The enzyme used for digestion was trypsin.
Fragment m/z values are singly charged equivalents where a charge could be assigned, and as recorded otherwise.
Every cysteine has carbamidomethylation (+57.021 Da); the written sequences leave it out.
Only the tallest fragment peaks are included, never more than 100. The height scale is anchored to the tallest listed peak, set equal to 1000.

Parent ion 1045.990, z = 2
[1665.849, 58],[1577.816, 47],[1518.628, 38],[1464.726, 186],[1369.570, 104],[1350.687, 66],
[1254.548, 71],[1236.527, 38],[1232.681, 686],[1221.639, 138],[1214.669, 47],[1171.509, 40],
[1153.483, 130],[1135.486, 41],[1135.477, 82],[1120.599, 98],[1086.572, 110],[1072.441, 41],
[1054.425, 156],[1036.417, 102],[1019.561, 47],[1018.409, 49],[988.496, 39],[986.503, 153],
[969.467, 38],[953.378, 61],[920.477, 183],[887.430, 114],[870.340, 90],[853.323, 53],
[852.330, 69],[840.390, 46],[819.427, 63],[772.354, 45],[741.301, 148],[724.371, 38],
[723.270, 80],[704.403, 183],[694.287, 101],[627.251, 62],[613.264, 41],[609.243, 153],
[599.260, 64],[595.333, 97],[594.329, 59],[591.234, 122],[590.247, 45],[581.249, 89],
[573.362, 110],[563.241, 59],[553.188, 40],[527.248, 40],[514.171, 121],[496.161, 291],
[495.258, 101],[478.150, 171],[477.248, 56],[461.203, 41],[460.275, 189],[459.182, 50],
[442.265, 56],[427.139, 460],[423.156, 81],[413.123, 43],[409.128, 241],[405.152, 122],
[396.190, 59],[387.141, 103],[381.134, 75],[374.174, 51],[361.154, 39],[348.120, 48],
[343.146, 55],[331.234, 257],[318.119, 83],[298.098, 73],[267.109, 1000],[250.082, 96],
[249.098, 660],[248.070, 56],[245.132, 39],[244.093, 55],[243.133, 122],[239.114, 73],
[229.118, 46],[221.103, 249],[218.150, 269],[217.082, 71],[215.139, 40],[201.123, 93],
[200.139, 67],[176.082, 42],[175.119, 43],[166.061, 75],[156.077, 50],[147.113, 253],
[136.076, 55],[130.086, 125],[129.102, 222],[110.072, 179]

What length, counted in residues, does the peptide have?
18 amino acid residues.

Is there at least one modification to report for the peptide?
No, nothing to report.

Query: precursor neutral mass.
The m/z less the proton mass (1.00728), all multiplied by 2, is 2089.965 Da.

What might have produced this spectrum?
EHCSINETTVTDMLELAK (0.99)

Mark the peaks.
110.072 imm(H), 129.102 y1-H2O, 130.086 y1-NH3, 147.113 y1, 200.139 y2-H2O, 201.123 y2-NH3, 215.139 int(LE-CO), 217.082 int(TD), 218.150 y2, 239.114 a2, 243.133 int(LE), 244.093 int(NE), 245.132 int(ML), 248.070 int(CS), 249.098 b2-H2O, 267.109 b2, 298.098 int(HC), 331.234 y3, 343.146 int(CSI-H2O), 348.120 int(TDM), 361.154 int(CSI), 374.174 int(MLE), 409.128 b3-H2O, 427.139 b3, 442.265 y4-H2O, 460.275 y4, 461.203 int(TDML), 496.161 b4-H2O, 514.171 b4, 573.362 y5, 599.260 a5, 609.243 b5-H2O, 627.251 b5, 694.287 b12++, 704.403 y6, 741.301 b6, 819.427 y7, 852.330 b7-H2O, 853.323 b7-NH3, 870.340 b7, 920.477 y8, 953.378 b8-H2O, 1054.425 b9-H2O, 1072.441 b9, 1120.599 y10, 1153.483 b10-H2O, 1171.509 b10, 1221.639 y11, 1254.548 b11-H2O, 1350.687 y12, 1369.570 b12-H2O, 1464.726 y13, 1518.628 b13, 1577.816 y14

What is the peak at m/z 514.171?
m/z 514.171, ion b4, the first 4 residues (EHCS), charge 1+.

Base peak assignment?
Ion b2 is the peak at m/z 267.109: the first 2 residues (EH), charge 1+.

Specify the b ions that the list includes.
b2, b3, b4, b5, b6, b7, b9, b10, b12 and b13.